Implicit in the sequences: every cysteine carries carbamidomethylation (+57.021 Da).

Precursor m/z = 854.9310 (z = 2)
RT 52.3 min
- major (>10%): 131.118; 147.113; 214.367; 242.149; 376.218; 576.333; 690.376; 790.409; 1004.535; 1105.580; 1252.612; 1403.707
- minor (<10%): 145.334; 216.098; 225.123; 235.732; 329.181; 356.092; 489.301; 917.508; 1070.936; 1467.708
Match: LQSQM(ox)TSNINSITQK
P(correct): 0.99
PTMs: oxidation on M5 | Elemental formula: C69H121N21O27S | Calculated monoisotopic mass: 1707.8461 Da | Precursor mass error: +0.8 ppm | Intensity explained: 56% | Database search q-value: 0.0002 | Source protein: Aspartate aminotransferase (NAMH_0822, B9L9B7) | Order not shown by the fragments: L1-Q2, N8-I9, T13-Q14
Peak assignments: 147.113: y1 | 376.218: y3 | 489.301: y4 | 576.333: y5 | 690.376: y6 | 917.508: y8 | 1004.535: y9 | 1105.580: y10 | 1252.612: y11 | 1467.708: y13 | 242.149: b2 | 329.181: b3 | 1403.707: y13-64 | 225.123: b2-17 | 216.098: int(QS)

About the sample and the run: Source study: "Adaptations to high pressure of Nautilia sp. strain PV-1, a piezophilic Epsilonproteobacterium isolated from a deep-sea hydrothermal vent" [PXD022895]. The sample was sourced from Nautilia sp. PV-1. The study examines how hydrostatic pressure affects protein expression in a piezophilic, thermophilic, chemolithoautotrophic deep-sea vent bacterium. Cells were grown in a high-pressure continuous culture at high pressure (20 MPa) and low pressure, and in low-pressure batch culture, and compared by label-free spectral-counting proteomics with two biological and two technical replicates. The sample: strain: PV-1; material: cells; genome: NZ_CP026530. The protease here was trypsin. The data come from Q Exactive HF.